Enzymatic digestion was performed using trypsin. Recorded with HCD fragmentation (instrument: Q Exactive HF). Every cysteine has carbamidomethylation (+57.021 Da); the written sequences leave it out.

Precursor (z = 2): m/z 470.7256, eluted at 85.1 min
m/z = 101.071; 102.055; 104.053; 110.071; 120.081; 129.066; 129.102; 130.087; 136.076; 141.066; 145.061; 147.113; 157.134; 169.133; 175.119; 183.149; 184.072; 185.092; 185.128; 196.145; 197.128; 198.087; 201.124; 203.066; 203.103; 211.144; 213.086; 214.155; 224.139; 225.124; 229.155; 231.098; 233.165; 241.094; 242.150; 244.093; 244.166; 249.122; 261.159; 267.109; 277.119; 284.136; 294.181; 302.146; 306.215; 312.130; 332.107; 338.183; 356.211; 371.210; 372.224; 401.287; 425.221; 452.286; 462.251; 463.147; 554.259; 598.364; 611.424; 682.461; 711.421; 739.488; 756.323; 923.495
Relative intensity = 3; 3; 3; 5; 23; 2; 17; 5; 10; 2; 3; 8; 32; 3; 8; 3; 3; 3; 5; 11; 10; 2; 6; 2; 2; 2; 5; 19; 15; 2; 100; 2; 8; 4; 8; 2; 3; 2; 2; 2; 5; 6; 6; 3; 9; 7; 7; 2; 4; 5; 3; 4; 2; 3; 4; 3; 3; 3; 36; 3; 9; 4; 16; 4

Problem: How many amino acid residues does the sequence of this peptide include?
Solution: Residues: 8.

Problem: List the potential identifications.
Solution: AISDEMFK (confidence 0.99)

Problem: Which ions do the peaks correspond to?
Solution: immonium E (102.055), immonium M (104.053), immonium F (120.081), y1-H2O (129.102), y1-NH3 (130.087), y1 (147.113), a2 (157.134), b2 (185.128), a3 (244.166), y2 (294.181), int(SDE) (332.107), y3 (425.221), int(SDEM) (463.147), y4 (554.259), y6 (756.323)

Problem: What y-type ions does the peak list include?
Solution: y1, y2, y3, y4 and y6.